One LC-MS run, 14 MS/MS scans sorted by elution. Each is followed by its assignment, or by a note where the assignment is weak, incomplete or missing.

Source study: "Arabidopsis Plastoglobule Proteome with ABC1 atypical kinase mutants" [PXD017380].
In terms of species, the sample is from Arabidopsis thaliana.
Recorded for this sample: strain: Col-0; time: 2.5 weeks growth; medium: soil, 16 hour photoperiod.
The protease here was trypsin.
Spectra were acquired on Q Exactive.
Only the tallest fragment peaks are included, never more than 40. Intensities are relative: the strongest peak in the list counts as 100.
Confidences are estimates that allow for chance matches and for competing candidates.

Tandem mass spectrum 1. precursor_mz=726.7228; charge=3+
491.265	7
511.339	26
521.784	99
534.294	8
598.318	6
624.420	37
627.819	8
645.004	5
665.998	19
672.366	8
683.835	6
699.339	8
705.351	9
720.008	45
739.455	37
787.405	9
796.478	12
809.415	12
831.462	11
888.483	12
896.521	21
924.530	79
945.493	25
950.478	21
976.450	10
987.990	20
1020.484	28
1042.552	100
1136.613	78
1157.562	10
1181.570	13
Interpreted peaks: 511.339 b5, 521.784 y10++, 534.294 y4, 624.420 b6, 627.819 y12++, 739.455 b7, 796.478 b8, 831.462 y7, 888.483 y8, 924.530 b9, 945.493 y9, 1042.552 y10, 1136.613 b11, 1157.562 y11
First choice: RLVAAIDGQPDPGGPTVK[+57.0215]DSK
Chance of being right: 60%
Also possible: RLVAAIDGQPDPGGPTVKDSK[+57.0215] (prob. 5%); RLVAAIDGQPDPGGPTVKD[+57.0215]SK (prob. 5%)
The peaks do not settle the modification site.

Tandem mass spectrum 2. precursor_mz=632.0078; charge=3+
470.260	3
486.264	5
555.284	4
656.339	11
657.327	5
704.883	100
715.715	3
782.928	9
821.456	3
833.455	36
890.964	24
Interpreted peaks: 486.264 b4, 704.883 b13++, 782.928 y14++, 833.455 y15++, 890.964 y16++
First choice: LDTK[+27.9949]PVSRPVASEPVDR
Chance of being right: 30%

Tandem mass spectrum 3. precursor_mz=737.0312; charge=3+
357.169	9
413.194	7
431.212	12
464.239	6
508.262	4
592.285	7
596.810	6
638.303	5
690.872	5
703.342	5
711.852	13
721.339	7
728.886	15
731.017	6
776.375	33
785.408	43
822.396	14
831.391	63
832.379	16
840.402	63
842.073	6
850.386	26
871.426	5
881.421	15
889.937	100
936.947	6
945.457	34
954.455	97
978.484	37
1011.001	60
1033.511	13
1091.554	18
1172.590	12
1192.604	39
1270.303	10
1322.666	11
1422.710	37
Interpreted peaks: 431.212 b4, 464.239 y4, 592.285 y5, 596.810 y10++, 703.342 y12-NH3++, 711.852 y12++, 721.339 y6, 731.017 prec-H2O+++, 776.375 y13++, 831.391 y14-H2O++, 832.379 y7-H2O, 840.402 y14++, 850.386 y7, 881.421 y15-NH3++, 889.937 y15++, 945.457 y16-H2O++, 954.455 y16++, 978.484 y8, 1011.001 y17++, 1091.554 y9, 1192.604 y10, 1422.710 y12
First choice: STLEVQETETLKEEQSTEK
Chance of being right: 99%

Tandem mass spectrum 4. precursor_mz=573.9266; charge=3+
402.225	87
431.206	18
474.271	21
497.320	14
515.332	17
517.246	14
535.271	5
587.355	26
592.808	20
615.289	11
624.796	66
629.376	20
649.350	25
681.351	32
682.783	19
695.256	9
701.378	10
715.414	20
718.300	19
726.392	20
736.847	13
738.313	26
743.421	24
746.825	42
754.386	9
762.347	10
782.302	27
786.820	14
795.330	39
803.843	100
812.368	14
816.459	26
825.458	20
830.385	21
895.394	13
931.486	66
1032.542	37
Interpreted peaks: 517.246 y8++, 615.289 y5, 682.783 y11++, 738.313 y12-NH3++, 746.825 y12++, 762.347 y6, 795.330 y13-NH3++, 803.843 y13++
First choice: INQDTDRDFFM[+31.9898]SAK
Chance of being right: 40%

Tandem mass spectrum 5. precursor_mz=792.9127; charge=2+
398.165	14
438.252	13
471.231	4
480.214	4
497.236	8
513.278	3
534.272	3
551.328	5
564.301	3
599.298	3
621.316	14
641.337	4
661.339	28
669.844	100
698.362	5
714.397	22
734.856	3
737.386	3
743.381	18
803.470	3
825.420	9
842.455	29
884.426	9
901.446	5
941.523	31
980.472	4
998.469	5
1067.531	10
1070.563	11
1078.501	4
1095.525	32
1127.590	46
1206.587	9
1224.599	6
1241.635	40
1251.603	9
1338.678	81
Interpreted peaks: 398.165 internal PNGE, 438.252 y3, 497.236 internal PNGEV, 551.328 y4, 564.301 y9++, 599.298 internal QYLH[+57.0215], 621.316 y10++, 661.339 y11-NH3++, 669.844 y11++, 714.397 y5, 734.856 y12-NH3++, 743.381 b7, 825.420 y6-NH3, 842.455 y6, 941.523 y7, 1070.563 y8, 1127.590 y9, 1224.599 y10-NH3, 1241.635 y10, 1338.678 y11
First choice: VFPNGEVQYLH[+57.0215]PK
Chance of being right: 65%
Also possible: VFPNGEVQYLHPK[+57.0215] (prob. 5%)
The peaks do not settle the modification site.

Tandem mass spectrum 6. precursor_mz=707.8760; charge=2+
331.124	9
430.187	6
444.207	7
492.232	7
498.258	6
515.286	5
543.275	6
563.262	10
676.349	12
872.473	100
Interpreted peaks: 331.124 internal SEN, 430.187 b4, 444.207 internal SENL, 492.232 y4, 543.275 b5, 563.262 y5, 676.349 y6, 872.473 y8
First choice: VSENLPVLATDEK
Chance of being right: 90%

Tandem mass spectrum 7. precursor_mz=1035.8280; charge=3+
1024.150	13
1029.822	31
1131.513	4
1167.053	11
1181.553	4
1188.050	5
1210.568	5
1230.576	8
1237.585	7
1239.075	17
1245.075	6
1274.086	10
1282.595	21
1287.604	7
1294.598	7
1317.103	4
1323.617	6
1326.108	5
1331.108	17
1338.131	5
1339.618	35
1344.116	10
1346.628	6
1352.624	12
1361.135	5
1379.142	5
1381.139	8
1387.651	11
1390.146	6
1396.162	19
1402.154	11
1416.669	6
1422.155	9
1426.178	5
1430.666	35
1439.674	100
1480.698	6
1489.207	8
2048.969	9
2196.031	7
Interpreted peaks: nothing assigned
First choice: no peptide assigned

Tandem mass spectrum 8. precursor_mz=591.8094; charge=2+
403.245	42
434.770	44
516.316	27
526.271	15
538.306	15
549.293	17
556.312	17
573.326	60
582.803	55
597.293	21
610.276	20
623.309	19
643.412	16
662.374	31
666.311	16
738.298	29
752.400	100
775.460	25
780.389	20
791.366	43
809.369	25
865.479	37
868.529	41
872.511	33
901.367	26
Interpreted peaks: 516.316 y4, 526.271 y9-H2O++, 556.312 y5-NH3, 573.326 y5, 582.803 prec-H2O++, 610.276 b5, 780.389 b7, 791.366 y7-H2O, 809.369 y7
First choice: IFLPDGLLDR and an aluminium ion in place of three protons (+23.958 Da), position not fixed by the fragments
Chance of being right: 40%

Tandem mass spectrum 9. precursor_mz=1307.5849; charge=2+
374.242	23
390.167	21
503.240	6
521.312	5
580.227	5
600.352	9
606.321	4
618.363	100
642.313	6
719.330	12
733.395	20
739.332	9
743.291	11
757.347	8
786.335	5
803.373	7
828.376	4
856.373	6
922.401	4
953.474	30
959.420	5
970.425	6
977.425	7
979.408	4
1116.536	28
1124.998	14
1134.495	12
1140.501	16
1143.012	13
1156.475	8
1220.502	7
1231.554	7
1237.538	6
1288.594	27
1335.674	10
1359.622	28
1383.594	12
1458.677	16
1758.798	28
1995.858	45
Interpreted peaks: 374.242 y4, 390.167 internal PEY, 521.312 y5, 580.227 b5, 618.363 y6, 733.395 y7, 743.291 b6, 828.376 a7, 856.373 b7, 953.474 y9, 970.425 b8, 1116.536 y10, 1156.475 b10, 1231.554 y11, 1237.538 b11-H2O, 1288.594 y12, 1359.622 y13, 1383.594 b13, 1458.677 y14, 1758.798 y17
First choice: SEIPEYLNGEVAGDYGYDPFGLGK with an aluminium ion in place of three protons (+23.958 Da); the site is not settled
Chance of being right: 90%

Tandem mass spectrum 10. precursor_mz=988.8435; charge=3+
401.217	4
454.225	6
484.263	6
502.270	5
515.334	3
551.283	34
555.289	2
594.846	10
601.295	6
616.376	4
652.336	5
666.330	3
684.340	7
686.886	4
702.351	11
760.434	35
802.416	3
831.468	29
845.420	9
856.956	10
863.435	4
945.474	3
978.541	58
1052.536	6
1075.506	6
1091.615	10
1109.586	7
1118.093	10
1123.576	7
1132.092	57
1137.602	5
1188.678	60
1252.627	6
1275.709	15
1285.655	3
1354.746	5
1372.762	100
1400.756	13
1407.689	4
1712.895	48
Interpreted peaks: 401.217 internal PVGF, 454.225 b5, 502.270 internal PVGFT, 515.334 y5, 551.283 internal PPQLD, 594.846 y12++, 601.295 b6, 616.376 y6, 684.340 b7-H2O, 686.886 y14++, 702.351 b7, 760.434 y8, 831.468 y9, 856.956 y17++, 978.541 y10, 1091.615 y11, 1123.576 y22-NH3++, 1132.092 y22++, 1137.602 b11, 1188.678 y12, 1252.627 b12, 1275.709 y13, 1354.746 y14-H2O, 1372.762 y14, 1712.895 y17
First choice: EAPVGFTPPQLDPNT[+27.9949]PSPIFAGSTGGLLR
Chance of being right: 85%

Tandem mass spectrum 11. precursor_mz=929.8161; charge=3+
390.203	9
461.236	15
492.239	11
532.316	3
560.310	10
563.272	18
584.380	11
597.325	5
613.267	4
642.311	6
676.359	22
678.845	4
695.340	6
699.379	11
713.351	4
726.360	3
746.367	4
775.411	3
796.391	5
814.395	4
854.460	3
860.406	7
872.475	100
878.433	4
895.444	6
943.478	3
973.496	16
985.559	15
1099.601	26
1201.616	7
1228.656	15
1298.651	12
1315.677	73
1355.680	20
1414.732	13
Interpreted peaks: 390.203 b3, 461.236 b4, 492.239 y4, 532.316 a5, 560.310 b5, 563.272 y5, 597.325 internal PVLATD, 676.359 y6, 746.367 b7, 775.411 y7, 854.460 y8-H2O, 860.406 b8, 872.475 y8, 973.496 b9, 985.559 y9, 1099.601 y10, 1201.616 b11, 1228.656 y11, 1298.651 y12-NH3, 1315.677 y12, 1355.680 b13-H2O, 1414.732 y13
First choice: FIEAVGENILDATVSENLPVLATDEK
Chance of being right: 99%

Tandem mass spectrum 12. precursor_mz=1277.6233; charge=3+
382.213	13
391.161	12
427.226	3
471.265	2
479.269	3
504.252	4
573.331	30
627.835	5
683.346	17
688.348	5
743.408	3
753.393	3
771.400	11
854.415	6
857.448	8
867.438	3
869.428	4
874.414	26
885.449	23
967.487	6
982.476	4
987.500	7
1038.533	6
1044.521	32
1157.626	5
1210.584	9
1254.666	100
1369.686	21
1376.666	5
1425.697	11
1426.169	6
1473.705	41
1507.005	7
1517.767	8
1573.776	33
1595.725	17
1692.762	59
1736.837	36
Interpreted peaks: 391.161 b3, 504.252 b4, 573.331 y5, 627.835 y12++, 688.348 y6, 743.408 a7, 753.393 b7-H2O, 771.400 b7, 857.448 a8, 867.438 b8-H2O, 874.414 y8, 885.449 b8, 987.500 y9, 1044.521 y10, 1157.626 y11, 1254.666 y12, 1369.686 y13, 1376.666 y26++, 1473.705 y28++, 1573.776 y15, 1736.837 y16
First choice: ATW[+31.9898]LPGLNPPPYLDGNLAGDYGFDPLGLGEDPESLK
Chance of being right: 40%

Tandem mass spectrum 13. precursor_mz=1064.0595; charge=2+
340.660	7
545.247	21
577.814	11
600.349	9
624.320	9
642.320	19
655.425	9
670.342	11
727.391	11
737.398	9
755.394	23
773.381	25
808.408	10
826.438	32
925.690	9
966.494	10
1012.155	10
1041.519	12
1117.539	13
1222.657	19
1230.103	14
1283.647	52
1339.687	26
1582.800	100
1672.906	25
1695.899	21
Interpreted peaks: 577.814 b10++, 642.320 b5, 727.391 b13++, 737.398 b6-H2O, 755.394 b6, 808.408 b7-H2O, 826.438 b7, 1041.519 b9, 1283.647 b11, 1582.800 b14, 1695.899 b15
First choice: [+27.9949]-KQLEDIASQLELGEIQLAT
Chance of being right: 75%

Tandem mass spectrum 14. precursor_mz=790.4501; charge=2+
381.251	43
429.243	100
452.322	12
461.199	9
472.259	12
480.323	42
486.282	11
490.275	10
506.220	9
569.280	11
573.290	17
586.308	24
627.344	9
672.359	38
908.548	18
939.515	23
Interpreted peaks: 381.251 internal LAVP, 429.243 y4, 480.323 internal PGILV, 573.290 b5, 672.359 b6, 908.548 y9, 939.515 b9
First choice: WAMLAVPGILVPEAL
Chance of being right: 90%